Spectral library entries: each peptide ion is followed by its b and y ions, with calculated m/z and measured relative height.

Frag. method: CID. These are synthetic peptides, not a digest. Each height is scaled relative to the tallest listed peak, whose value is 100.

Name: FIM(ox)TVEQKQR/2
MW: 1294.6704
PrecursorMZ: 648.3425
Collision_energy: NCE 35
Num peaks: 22
261.160 15 b2+
303.178 21 y2+
344.690 8 y5++
394.225 2 y6++
408.195 18 b3+
431.272 16 y3+
444.749 5 y7++
497.257 2 b8++
509.243 24 b4+
518.266 100 y8++
559.331 52 y4+
561.287 2 b9++
574.808 17 y9++
608.311 18 b5+
688.374 99 y5+
737.354 9 b6+
787.442 30 y6+
865.412 4 b7+
888.490 64 y7+
993.507 3 b8+
1035.525 28 y8+
1121.566 12 b9+

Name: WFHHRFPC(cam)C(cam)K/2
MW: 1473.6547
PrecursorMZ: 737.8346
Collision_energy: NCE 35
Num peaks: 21
307.143 6 y2+
334.155 6 b2+
382.691 3 b5++
434.202 5 y6++
456.225 4 b6++
467.174 7 y3+
471.214 24 b3+
502.731 16 y7++
564.227 40 y4+
571.261 100 y8++
584.767 9 b8++
608.273 25 b4+
644.795 13 y9++
664.782 19 b9++
711.295 39 y5+
764.374 33 b5+
867.396 39 y6+
911.442 36 b6+
1004.455 64 y7+
1008.495 1 b7+
1141.514 11 y8+

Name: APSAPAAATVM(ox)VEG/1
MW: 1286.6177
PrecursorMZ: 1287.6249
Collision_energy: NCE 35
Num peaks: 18
424.219 2 b5+
451.186 6 y4+
495.256 8 b6+
550.254 3 y5+
566.293 22 b7+
637.330 19 b8+
651.302 9 y6+
722.339 8 y7+
738.378 11 b9+
793.376 12 y8+
837.446 50 b10+
961.466 99 y10+
984.482 33 b11+
1032.503 27 y11+
1083.550 100 b12+
1119.535 16 y12+
1212.593 95 b13+
1216.588 9 y13+

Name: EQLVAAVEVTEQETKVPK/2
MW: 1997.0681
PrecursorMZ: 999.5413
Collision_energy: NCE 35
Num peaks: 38
343.234 14 y3+
371.193 15 b3+
470.261 8 b4+
471.329 8 y4+
541.298 9 b5+
572.377 12 y5+
612.335 22 b6+
644.343 3 y11++
693.877 11 y12++
701.419 12 y6+
711.404 22 b7+
729.396 5 y13++
764.914 26 y14++
814.449 26 y15++
828.428 4 b15++
829.478 22 y7+
840.446 23 b8+
870.991 32 y16++
877.962 1 b16++
926.489 4 b17++
935.020 5 y17++
939.515 18 b9+
958.520 27 y8+
1040.562 5 b10+
1059.568 62 y9+
1158.636 47 y10+
1169.605 7 b11+
1287.679 100 y11+
1297.663 4 b12+
1386.747 54 y12+
1426.706 8 b13+
1457.785 45 y13+
1527.754 8 b14+
1528.822 58 y14+
1627.890 8 y15+
1655.849 12 b15+
1740.974 3 y16+
1754.917 84 b16+

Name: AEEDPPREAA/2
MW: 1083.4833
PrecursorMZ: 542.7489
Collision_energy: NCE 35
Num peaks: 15
201.087 19 b2+
320.674 15 y6++
330.130 6 b3+
442.709 12 y8++
445.157 63 b4+
446.236 13 y4+
462.707 5 b8++
498.225 75 b9++
507.230 12 y9++
639.262 1 b6+
640.341 100 y6+
755.368 17 y7+
795.363 3 b7+
884.411 20 y8+
924.406 3 b8+

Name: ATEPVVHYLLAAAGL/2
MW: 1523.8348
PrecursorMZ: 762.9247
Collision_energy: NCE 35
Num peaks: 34
260.160 11 y3+
302.135 1 b3+
331.198 13 y4+
367.695 1 b7++
399.187 2 b4+
402.235 11 y5+
449.227 2 b8++
498.256 4 b5+
505.769 2 b9++
514.300 4 y10++
515.319 12 y6+
562.311 10 b10++
563.835 4 y11++
597.324 20 b6+
612.361 22 y12++
628.403 20 y7+
633.348 85 b12++
668.867 71 b13++
676.882 8 y13++
697.377 100 b14++
727.406 12 y14++
734.383 55 b7+
791.466 4 y8+
897.446 10 b8+
928.525 10 y9+
1010.531 22 b9+
1027.594 4 y10+
1123.615 28 b10+
1126.662 2 y11+
1194.652 50 b11+
1223.715 8 y12+
1265.689 54 b12+
1336.726 3 b13+
1393.747 2 b14+

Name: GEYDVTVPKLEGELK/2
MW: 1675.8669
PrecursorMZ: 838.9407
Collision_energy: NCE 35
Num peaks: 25
260.197 2 y2+
350.135 2 b3+
446.261 4 y4+
457.271 1 y8++
465.162 5 b4+
557.329 2 y10++
564.230 6 b5+
575.304 3 y5+
606.864 9 y11++
664.377 4 y12++
665.278 7 b6+
688.388 4 y6+
745.909 35 y13++
764.346 6 b7+
765.888 1 b14++
816.483 3 y7+
913.535 100 y8+
1012.604 19 y9+
1102.578 2 b10+
1113.651 42 y10+
1212.720 6 y11+
1231.620 4 b11+
1327.747 3 y12+
1417.685 7 b13+
1530.769 2 b14+

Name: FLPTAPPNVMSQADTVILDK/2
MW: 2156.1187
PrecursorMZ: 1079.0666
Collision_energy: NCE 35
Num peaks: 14
488.308 1 y4+
530.297 8 b5+
688.424 2 y6+
814.422 60 y15++
849.940 5 y16++
874.488 1 y8+
937.514 1 b9+
948.990 100 y18++
1089.579 2 y10+
1220.619 3 y11+
1530.783 2 y14+
1627.836 49 y15+
1669.825 1 b16+
1782.909 1 b17+

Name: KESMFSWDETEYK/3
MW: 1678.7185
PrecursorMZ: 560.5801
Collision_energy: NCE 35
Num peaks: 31
258.145 3 b2+
270.637 2 y4++
310.176 19 y2+
312.147 4 b5++
335.158 4 y5++
345.177 3 b3+
355.663 15 b6++
392.672 34 y6++
439.219 8 y3+
448.702 39 b7++
476.217 30 b4+
485.711 69 y7++
506.216 59 b8++
529.227 42 y8++
540.266 34 y4+
570.737 7 b9++
602.761 11 y9++
621.261 10 b10++
623.286 48 b5+
668.282 4 y10++
669.309 46 y5+
685.782 18 b11++
710.318 52 b6+
711.798 19 y11++
767.314 37 b12++
776.319 2 y12++
784.336 100 y6+
896.397 15 b7+
970.415 14 y7+
1011.424 5 b8+
1057.447 6 y8+

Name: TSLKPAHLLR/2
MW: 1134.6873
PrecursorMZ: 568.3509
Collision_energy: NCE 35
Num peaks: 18
175.119 1 y1+
288.203 1 y2+
353.722 3 y6++
368.211 1 b7++
401.287 2 y3+
417.769 10 y7++
430.266 2 b4+
474.311 5 y8++
517.827 4 y9++
527.319 1 b5+
538.346 4 y4+
598.356 1 b6+
609.383 2 y5+
706.436 100 y6+
735.415 2 b7+
834.531 7 y7+
947.615 1 y8+
961.583 3 b9+